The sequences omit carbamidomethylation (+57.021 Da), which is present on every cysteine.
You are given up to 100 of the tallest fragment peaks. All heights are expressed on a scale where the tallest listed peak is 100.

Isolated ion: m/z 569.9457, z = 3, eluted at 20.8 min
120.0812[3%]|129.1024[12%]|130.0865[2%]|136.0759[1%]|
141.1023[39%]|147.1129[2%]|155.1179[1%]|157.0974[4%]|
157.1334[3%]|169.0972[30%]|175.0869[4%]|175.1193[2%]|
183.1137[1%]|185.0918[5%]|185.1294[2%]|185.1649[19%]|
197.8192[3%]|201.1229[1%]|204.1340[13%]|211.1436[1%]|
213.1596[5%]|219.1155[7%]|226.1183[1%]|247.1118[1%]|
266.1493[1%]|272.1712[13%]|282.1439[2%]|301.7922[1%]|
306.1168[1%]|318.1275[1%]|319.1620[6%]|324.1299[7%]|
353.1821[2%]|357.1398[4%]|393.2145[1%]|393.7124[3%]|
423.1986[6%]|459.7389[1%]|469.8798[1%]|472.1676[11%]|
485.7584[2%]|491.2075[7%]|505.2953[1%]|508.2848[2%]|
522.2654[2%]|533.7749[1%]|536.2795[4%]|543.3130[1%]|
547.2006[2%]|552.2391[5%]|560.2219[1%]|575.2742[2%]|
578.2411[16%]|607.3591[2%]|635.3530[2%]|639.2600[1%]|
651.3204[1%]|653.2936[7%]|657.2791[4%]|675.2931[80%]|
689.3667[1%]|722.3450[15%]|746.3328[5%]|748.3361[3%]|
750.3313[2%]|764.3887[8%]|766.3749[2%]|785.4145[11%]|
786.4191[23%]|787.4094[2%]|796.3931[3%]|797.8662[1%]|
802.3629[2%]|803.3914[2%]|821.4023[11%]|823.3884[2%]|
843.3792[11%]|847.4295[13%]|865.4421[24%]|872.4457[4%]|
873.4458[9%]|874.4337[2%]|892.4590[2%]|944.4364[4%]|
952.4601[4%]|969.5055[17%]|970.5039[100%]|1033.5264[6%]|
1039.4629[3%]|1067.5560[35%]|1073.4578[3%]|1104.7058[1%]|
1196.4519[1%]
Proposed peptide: LVGEHVETPAPSGDDGK
Certainty: 99%
Theoretical neutral mass: 1706.8111 Da
Share of listed intensity explained: 40%
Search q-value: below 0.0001
Organism: Sordaria macrospora
Precursor neutral mass: 1706.815 Da
Ion assignments: 147.1129 y1, 204.1340 y2, 319.1620 y3, 491.2075 y5, 578.2411 y6, 675.2931 y7, 746.3328 y8, 843.3792 y9, 944.4364 y10, 1073.4578 y11, 748.3361 y15++, 797.8662 y16++, 213.1596 b2, 536.2795 b5, 635.3530 b6, 764.3887 b7, 865.4421 b8, 1033.5264 b10, 129.1024 y1-H2O, 130.0865 y1-NH3, 560.2219 y6-H2O, 657.2791 y7-H2O, 847.4295 b8-H2O, 185.1649 a2, 508.2848 a5, 607.3591 a6, 306.1168 internal-GEH-H2O, 324.1299 internal-GEH, 357.1398 internal-PSGD, 423.1986 internal-VGEH, 472.1676 internal-PSGDD
Probably mixed in: APPSPISSEPR [z=2] - 169.0972 b2, 175.1193 y1, 266.1493 b3, 272.1712 y2, 353.1821 b4, 575.2742 y5, 785.4145 y7, 872.4457 y8, 969.5055 y9

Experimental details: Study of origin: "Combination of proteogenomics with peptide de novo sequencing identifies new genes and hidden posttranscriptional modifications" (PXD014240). Taxon: Sordaria macrospora. Experimental condition: strain: R19027 (wild type); genotype: wild type; genome: PRJNA391581; material: mycelium; time: 7 days; medium: BMM liquid medium; method: trypsin digestion, pH 8. enzyme=trypsin.